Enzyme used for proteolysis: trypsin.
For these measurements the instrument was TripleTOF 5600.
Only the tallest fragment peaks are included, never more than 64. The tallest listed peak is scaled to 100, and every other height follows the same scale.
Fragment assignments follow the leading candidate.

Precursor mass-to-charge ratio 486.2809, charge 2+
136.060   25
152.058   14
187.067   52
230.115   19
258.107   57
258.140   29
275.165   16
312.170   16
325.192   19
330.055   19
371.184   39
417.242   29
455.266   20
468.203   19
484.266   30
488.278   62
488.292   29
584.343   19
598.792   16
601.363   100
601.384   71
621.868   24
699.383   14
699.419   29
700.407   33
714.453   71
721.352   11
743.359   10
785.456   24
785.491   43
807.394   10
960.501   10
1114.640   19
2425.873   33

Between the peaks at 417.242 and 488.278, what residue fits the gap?
The spacing comes out at 71.036. That corresponds to alanine (A), residue mass 71.037.

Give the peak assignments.
y2 +QK (275.165) | y4 +AA (417.242) | y5 +A (488.278) | y6 +I (601.363) | y7 +L (714.453) | y8 +A (785.491) | b2 +DA (187.067) | b3 +A (258.107) | b4 +L (371.184) | b5 +I (484.266) | y2-NH3 (258.140) | y6-NH3 (584.343) | a3 (230.115)

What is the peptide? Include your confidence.
DAALIAAAQK
Confidence: secure

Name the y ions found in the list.
y2, y4, y5, y6, y7 and y8.

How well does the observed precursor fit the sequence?
Taking 486.2796 as the calculated m/z, the error equals +2.6 ppm.

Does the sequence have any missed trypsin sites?
No, none.

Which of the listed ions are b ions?
b2, b3, b4 and b5.